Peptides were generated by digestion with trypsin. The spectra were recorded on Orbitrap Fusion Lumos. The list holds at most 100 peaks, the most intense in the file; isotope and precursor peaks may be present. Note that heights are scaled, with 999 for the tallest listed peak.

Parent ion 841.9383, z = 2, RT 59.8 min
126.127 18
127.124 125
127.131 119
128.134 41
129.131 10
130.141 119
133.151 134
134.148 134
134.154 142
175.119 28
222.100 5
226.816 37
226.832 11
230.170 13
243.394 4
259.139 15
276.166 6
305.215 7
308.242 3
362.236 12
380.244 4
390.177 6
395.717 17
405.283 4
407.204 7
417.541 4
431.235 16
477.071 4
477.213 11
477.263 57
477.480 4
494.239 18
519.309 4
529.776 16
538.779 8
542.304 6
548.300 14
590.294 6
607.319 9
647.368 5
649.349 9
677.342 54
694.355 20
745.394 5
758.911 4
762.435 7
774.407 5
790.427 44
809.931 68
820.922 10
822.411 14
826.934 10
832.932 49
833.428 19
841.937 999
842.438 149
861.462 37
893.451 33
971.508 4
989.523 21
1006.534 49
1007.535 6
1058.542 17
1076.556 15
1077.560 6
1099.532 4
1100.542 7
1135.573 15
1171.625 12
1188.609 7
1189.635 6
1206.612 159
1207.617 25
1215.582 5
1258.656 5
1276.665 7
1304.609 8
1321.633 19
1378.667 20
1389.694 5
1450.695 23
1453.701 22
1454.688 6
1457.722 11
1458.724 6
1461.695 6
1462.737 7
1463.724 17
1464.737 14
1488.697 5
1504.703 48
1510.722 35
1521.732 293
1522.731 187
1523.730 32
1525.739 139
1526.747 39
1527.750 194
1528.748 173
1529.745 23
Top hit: [TMTpro]-GDAELAQSISMTR (very strong, 99%)
PTMs: a TMTpro tag on the N-terminus
Molecular formula: C63[13C]7H120N18[15N]2O25S
Theoretical neutral mass: 1681.8630 Da
Precursor error: -0.6 ppm
Backbone bonds with an ion: 12 of 12
Assigned peaks: 175.119 [y1] | 276.166 [y2] | 407.204 [y3] | 494.239 [y4] | 607.319 [y5] | 694.355 [y6] | 822.411 [y7] | 893.451 [y8] | 1006.534 [y9] | 1135.573 [y10] | 1206.612 [y11] | 1321.633 [y12] | 362.236 [b1] | 477.263 [b2] | 548.300 [b3] | 677.342 [b4] | 790.427 [b5] | 861.462 [b6] | 989.523 [b7] | 1076.556 [b8] | 1189.635 [b9] | 1276.665 [b10] | 259.139 [y2-NH3] | 390.177 [y3-NH3] | 477.213 [y4-NH3] | 590.294 [y5-NH3] | 1188.609 [y11-H2O] | 1304.609 [y12-NH3] | 971.508 [b7-H2O] | 1058.542 [b8-H2O] | 1171.625 [b9-H2O] | 1258.656 [b10-H2O] | 1389.694 [b11-H2O] | 649.349 [a4] | 762.435 [a5] | 832.932 [prec-H2O++] | 841.937 [prec++] | 305.215 [whole tag] | 126.127 [reporter ion] | 127.124 [reporter ion] | 127.131 [reporter ion] | 128.134 [reporter ion] | 129.131 [reporter ion] | 130.141 [reporter ion] | 133.151 [reporter ion] | 134.148 [reporter ion] | 134.154 [reporter ion] | 833.428 [prec-H2O++ iso1] | 842.438 [prec++ iso1] | 1007.535 [y9 iso1] | 1077.560 [b8 iso1] | 1207.617 [y11 iso1]